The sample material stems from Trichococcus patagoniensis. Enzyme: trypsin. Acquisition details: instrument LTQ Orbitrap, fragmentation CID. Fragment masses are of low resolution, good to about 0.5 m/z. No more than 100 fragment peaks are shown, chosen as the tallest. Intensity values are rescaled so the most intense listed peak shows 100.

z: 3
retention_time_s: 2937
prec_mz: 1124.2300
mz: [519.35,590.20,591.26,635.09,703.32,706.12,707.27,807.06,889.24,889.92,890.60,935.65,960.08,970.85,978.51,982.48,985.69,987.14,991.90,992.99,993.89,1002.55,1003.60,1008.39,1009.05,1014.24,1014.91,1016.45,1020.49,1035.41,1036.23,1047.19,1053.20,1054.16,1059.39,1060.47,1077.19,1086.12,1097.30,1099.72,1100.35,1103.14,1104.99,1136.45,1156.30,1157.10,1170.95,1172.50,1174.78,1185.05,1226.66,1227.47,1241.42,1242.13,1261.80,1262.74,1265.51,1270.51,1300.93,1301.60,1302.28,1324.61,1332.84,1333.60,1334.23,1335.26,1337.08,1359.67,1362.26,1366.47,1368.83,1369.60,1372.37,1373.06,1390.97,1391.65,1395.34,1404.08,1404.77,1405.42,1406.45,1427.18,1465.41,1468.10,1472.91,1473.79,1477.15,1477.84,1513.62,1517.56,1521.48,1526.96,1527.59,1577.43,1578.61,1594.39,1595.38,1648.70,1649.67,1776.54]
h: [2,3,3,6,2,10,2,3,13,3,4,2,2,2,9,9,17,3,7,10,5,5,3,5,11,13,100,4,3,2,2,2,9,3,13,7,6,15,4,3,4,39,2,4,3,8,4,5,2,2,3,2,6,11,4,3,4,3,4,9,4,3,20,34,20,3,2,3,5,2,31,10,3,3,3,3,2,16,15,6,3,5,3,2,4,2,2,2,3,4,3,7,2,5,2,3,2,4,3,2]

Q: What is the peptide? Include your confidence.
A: DVDPHAAPGYIETVEKAM[Oxidation]EEIGLGEIATVSGR (firm, 99%)

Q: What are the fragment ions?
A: 590.20 = y_6 | 703.32 = y_7 | 1002.55 = y_10 | 1059.39 = y_11 | 1172.50 = y_12 | 1301.60 = y_13 | 1648.70 = y_16 | 1333.60 = y_25++ | 1368.83 = y_26++ | 1404.08 = y_27++ | 982.48 = y_28+++ | 1014.91 = y_29+++ | 1086.12 = y_31+++ | 635.09 = b_6 | 706.12 = b_7 | 1136.45 = b_11 | 1265.51 = b_12 | 1366.47 = b_13 | 1465.41 = b_14 | 970.85 = b_18++ | 1035.41 = b_19++ | 1185.05 = b_22++ | 1241.42 = b_23++ | 1334.23 = b_25++ | 1390.97 = b_26++ | 1477.15 = b_28++ | 1053.20 = y_20++ or y_30+++ | 707.27 = b_7 iso1 | 1003.60 = y_10 iso1 | 1060.47 = y_11 iso1 | 1649.67 = y_16 iso1

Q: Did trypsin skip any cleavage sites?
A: Missed sites: 1, after K16.